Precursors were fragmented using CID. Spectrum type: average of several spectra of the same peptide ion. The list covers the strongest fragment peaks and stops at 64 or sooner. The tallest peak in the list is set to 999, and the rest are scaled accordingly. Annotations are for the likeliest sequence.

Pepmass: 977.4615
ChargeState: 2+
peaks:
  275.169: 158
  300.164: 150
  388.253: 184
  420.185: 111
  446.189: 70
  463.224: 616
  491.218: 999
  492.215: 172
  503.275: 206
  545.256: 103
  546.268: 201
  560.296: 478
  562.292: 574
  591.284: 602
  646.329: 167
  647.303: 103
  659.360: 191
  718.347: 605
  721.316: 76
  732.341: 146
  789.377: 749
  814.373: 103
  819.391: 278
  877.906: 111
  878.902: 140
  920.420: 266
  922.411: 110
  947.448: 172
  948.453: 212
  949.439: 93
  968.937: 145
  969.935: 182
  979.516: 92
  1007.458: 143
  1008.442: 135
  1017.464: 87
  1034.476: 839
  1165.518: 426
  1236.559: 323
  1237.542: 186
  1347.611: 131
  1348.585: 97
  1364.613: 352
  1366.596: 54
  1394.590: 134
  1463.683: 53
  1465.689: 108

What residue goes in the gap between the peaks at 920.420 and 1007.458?
The match is serine (S): gap 87.038, residue mass 87.032.

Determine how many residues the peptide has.
A total of 20 residues.

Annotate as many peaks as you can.
| m/z | ion |
|---|---|
| 275.169 | y3 +GAK |
| 388.253 | y4 +L |
| 503.275 | y5 +D |
| 560.296 | y6 +G |
| 659.360 | y7 +V |
| 819.391 | y8 +C[Carbamidomethyl] |
| 947.448 | y9 +Q |
| 1034.476 | y10 +S |
| 1165.518 | y11 +M |
| 1236.559 | y12 +A |
| 1364.613 | y13 +Q |
| 1463.683 | y14 +V |
| 732.341 | y14++ |
| 877.906 | y17++ +AGY |
| 491.218 | b6 |
| 718.347 | b8 +VQ |
| 789.377 | b9 +A |
| 920.420 | b10 +M |
| 1007.458 | b11 +S |
| 1394.590 | b14 +QC[Carbamidomethyl]V |
| 1017.464 | y10-NH3 |
| 1347.611 | y13-NH3 |
| 463.224 | a6 |
| 1366.596 | a14 |
| 968.937 | precursor-NH3++ |
| 492.215 | b6 iso1 |
| 1237.542 | y12 iso1 |

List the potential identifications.
AGAAGYVQAMSQC[Carbamidomethyl]VGDLGAK
ID confidence: very strong, 99%

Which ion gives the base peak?
Ion b6 is the peak at m/z 491.218: the first 6 residues (AGAAGY), charge 1+.